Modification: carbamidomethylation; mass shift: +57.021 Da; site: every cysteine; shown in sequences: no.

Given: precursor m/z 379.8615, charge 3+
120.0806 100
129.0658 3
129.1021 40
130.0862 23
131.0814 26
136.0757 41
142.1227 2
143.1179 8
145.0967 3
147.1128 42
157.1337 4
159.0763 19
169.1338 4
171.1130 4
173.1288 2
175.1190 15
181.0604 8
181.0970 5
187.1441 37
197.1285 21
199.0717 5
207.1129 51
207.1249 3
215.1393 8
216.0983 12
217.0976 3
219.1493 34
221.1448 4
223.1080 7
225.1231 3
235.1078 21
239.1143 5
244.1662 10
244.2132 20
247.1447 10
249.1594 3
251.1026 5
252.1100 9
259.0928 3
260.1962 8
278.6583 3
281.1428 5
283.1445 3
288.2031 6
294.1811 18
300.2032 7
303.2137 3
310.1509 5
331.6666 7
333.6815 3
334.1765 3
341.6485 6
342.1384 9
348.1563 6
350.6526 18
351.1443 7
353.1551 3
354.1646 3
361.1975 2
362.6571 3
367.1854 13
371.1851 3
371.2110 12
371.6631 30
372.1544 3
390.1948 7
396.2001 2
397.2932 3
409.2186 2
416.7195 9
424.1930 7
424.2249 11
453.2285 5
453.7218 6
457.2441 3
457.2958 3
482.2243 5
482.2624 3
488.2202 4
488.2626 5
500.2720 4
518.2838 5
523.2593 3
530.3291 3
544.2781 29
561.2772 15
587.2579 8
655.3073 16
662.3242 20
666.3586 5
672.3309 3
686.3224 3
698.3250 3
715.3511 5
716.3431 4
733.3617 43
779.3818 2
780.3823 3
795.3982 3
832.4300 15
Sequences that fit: {"ASFVATHNYK": "near certain, 99%"}
Modified residues: none
Molecular formula: C52H76N14O15
Calculated mass: 1136.5615 Da
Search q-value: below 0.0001
Species: Entamoeba histolytica
Order taken from the database: A1-S2, H7-Y9
Identified fragments:
immonium F	120.0806
y1-H2O	129.1021
y1-NH3	130.0862
a2	131.0814
immonium Y	136.0757
y1	147.1128
b2	159.0763
y4²⁺	281.1428
int. ATH	310.1509
y5²⁺	331.6666
int. SFV	334.1765
int. THN	353.1551
y6²⁺	367.1854
int. VATH	409.2186
y7²⁺	416.7195
int. ATHN	424.1930
y4	561.2772
y5	662.3242
y6-H2O	715.3511
y6-NH3	716.3431
y6	733.3617
y7	832.4300

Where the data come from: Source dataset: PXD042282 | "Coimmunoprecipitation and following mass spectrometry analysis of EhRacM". Sample: Entamoeba histolytica HM-1:IMSS. Experimental condition: strain: HM-1:IMSS; material: trophozoites; genotype: HA-EhRacM overexpression; treatment: DSP crosslinking; medium: BIS medium; extract: anti-HA co-immunoprecipitation eluate. Digestion of the proteins employed trypsin. Measurements were performed with Orbitrap Fusion Lumos as the instrument.